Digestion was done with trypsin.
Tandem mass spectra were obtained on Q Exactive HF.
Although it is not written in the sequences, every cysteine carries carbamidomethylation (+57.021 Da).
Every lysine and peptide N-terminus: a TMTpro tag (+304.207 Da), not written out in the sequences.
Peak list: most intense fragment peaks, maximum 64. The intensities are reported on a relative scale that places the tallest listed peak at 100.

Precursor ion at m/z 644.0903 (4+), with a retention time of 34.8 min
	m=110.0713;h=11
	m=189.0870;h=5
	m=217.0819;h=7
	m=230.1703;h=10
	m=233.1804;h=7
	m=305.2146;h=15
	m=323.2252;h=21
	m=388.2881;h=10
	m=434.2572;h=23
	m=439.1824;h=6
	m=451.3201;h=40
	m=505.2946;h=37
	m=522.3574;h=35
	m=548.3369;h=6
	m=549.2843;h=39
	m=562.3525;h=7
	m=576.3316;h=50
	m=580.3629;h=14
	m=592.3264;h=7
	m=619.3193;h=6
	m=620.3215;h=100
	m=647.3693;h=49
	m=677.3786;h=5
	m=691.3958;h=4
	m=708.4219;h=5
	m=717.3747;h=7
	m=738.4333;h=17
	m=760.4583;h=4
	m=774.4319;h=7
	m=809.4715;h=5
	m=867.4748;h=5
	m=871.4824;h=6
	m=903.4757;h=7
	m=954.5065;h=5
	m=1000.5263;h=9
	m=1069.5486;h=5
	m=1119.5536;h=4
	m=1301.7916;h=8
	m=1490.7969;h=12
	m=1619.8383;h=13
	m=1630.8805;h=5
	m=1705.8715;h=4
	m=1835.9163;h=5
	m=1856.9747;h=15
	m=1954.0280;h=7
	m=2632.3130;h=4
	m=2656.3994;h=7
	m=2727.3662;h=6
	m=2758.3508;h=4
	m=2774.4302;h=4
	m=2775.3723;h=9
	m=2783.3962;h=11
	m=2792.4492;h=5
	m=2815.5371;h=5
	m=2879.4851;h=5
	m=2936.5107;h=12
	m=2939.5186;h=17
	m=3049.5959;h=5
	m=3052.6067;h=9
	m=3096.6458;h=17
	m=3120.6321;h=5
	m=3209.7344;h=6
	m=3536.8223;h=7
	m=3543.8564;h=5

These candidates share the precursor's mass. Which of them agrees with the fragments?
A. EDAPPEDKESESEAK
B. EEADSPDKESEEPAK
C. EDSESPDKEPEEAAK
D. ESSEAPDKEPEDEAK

Answer: A

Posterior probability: 99%
Annotation:
* 451.3201 = y(1)
* 522.3574 = y(2)
* 738.4333 = y(4)
* 867.4748 = y(5)
* 954.5065 = y(6)
* 1630.8805 = y(9)
* 1856.9747 = y(11)
* 1954.0280 = y(12)
* 434.2572 = b(1)
* 549.2843 = b(2)
* 620.3215 = b(3)
* 717.3747 = b(4)
* 1490.7969 = b(8)
* 1619.8383 = b(9)
* 1835.9163 = b(11)
* 592.3264 = a(3)
* 189.0870 = int ES-CO
* 217.0819 = int ES
* 439.1824 = int PPED
* 548.3369 = int DK
* 562.3525 = int KE
* 677.3786 = int EDK
* 774.4319 = int PEDK
* 871.4824 = int PPEDK
* 903.4757 = int PEDKE
* 1000.5263 = int PPEDKE
* 305.2146 = whole tag